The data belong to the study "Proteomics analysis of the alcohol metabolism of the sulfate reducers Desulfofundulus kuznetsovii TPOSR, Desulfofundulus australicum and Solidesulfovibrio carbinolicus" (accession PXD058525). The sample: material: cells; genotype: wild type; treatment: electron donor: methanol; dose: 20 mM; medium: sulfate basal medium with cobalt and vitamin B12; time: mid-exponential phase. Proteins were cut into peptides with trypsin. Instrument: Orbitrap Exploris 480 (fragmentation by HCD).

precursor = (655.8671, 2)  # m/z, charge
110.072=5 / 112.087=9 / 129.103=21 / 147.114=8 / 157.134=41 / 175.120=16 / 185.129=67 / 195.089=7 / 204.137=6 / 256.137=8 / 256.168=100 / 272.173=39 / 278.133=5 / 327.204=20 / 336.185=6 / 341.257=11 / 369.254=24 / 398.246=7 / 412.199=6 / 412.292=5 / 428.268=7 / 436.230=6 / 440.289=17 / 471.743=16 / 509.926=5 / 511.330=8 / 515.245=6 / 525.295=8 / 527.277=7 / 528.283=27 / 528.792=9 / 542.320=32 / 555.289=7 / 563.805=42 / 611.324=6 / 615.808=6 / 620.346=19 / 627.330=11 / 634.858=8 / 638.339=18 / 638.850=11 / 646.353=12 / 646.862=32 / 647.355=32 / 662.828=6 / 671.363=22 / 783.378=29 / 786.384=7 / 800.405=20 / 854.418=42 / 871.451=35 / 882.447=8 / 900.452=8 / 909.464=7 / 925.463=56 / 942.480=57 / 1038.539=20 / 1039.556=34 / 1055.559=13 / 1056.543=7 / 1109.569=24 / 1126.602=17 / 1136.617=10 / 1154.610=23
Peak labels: {"y1 +R": 175.120, "y2 +P": 272.173, "y3 +R": 428.268, "y4 +N": 542.320, "y5 +E": 671.363, "y6 +E": 800.405, "y7 +A": 871.451, "y7^2": 436.230, "y8 +A": 942.480, "y8^2": 471.743, "y9 +L": 1055.559, "y9^2": 528.283, "y10 +A": 1126.602, "y10^2": 563.805, "y11^2 +L": 620.346, "b2 +AL": 185.129, "b3 +A": 256.168, "b4 +L": 369.254, "b5 +A": 440.289, "b6 +A": 511.330, "b10": 1039.556, "b11 +P": 1136.617, "y4-17": 525.295, "y6-17": 783.378, "y7-17": 854.418, "y8-17": 925.463, "y9-17": 1038.539, "y10-17": 1109.569, "y10-17^2": 555.289, "a2": 157.134, "a4": 341.257, "a5": 412.292, "prec-18^2": 646.862, "prec-17^2": 647.355, "int(ALAA)": 327.204, "imm(R-17)": 112.087}
Match: ALALAAEENRPR, 0.99
PTMs: none; Error: +7.2 ppm; Share of listed intensity explained: 80%; Protein: Glutamine amidotransferase type-2 domain-containing protein (C3Y92_20010, A0A4P6HRS6); Location: 606-617; Order taken from the database: none